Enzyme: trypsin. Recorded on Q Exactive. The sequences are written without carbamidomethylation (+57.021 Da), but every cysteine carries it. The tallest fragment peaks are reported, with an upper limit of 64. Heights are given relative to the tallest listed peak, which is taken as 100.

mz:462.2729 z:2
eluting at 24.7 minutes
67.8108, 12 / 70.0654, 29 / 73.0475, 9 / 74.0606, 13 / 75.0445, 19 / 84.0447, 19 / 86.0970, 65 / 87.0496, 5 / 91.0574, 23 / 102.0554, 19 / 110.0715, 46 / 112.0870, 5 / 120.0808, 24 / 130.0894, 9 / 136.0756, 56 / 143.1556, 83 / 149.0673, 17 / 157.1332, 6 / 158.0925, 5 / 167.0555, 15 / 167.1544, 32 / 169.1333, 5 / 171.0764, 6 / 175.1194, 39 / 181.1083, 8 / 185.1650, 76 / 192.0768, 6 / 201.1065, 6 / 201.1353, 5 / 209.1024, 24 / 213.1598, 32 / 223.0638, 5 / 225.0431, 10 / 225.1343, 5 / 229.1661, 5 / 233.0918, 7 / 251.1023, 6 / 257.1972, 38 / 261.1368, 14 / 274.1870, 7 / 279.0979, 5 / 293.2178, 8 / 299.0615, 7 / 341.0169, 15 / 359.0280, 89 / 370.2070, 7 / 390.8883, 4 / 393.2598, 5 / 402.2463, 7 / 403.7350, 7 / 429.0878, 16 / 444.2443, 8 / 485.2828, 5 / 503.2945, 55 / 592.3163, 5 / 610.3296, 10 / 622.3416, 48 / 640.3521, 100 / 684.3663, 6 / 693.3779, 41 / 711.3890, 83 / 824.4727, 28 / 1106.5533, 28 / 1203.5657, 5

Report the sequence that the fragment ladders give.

The precursor's neutral mass is 922.531 Da, given m/z 462.2729 and charge 2+.

y series, read from the C-terminus, beginning at water plus a proton (19.018):
y1 175.1194: +156.1016 = R
y2 274.1870: +99.0676 = V
y3 402.2463: +128.0593 = Q
y4 503.2945: +101.0482 = T
y5 640.3521: +137.0576 = H
y6 711.3890: +71.0369 = A
y7 824.4727: +113.0837 = L/I
Difference between MH+ and the last y ion: 99.07 = V

The peptide VLAHTQVR is the match, with a theoretical mass of 922.535 Da. The masses do not tell L from I, so that choice is not read from the ladders.

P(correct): 0.99
Assigned peaks: 175.12 (y1 +R), 274.19 (y2 +V), 402.25 (y3 +Q), 503.29 (y4 +T), 640.35 (y5 +H), 711.39 (y6 +A), 824.47 (y7 +L), 213.16 (b2 +VL), 158.09 (y1-NH3), 485.28 (y4-H2O), 622.34 (y5-H2O), 693.38 (y6-H2O), 403.74 (y7-H2O++), 185.17 (a2), 181.11 (int AH-CO), 209.10 (int AH), 74.06 (T immonium), 84.04 (Q-NH3 immonium), 86.10 (L/I immonium), 110.07 (H immonium), 112.09 (R-NH3 immonium)